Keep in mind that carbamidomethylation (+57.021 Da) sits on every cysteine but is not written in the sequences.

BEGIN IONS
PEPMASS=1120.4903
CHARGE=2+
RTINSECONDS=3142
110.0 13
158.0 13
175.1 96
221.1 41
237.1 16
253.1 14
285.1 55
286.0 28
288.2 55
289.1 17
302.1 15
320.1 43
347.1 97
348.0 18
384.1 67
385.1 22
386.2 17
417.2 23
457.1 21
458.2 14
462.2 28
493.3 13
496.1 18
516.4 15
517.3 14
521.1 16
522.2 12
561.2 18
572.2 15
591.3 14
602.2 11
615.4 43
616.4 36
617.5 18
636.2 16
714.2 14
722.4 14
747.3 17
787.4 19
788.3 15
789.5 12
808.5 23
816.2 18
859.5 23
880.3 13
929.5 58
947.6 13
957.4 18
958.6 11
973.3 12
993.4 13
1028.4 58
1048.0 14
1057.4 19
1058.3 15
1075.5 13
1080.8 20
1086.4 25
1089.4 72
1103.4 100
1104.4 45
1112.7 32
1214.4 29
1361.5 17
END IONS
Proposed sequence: M[+15.9949]HVHDEN[+0.9840]NECGIGDVVEIR
How sure: about even
Other possibilities: M[+15.9949]HVHDENN[+0.9840]ECGIGDVVEIR (less likely)
Observed mass: 2238.966 Da
Ions assigned (first sequence): {"110.0": "imm(H)", "158.0": "y(1)-NH3", "175.1": "y(1)", "285.1": "b(2)", "288.2": "y(2)", "384.1": "b(3)", "385.1": "b(3) isotope", "417.2": "y(3)", "493.3": "a(4)", "516.4": "y(4)", "521.1": "b(4)", "615.4": "y(5)", "636.2": "b(5)", "747.3": "b(6)-H2O", "787.4": "y(7)", "880.3": "b(7)", "957.4": "y(9)", "958.6": "y(9) isotope"}

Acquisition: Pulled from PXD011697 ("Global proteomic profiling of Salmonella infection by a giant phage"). The sample originates from Salmonella phage SPN3US. Experimental condition: material: cells; medium: M9CA medium with glucose. Protein digestion was performed with trypsin. Data acquired on Orbitrap Fusion Lumos. Low-resolution MS/MS; allow 0.5 m/z on fragment masses.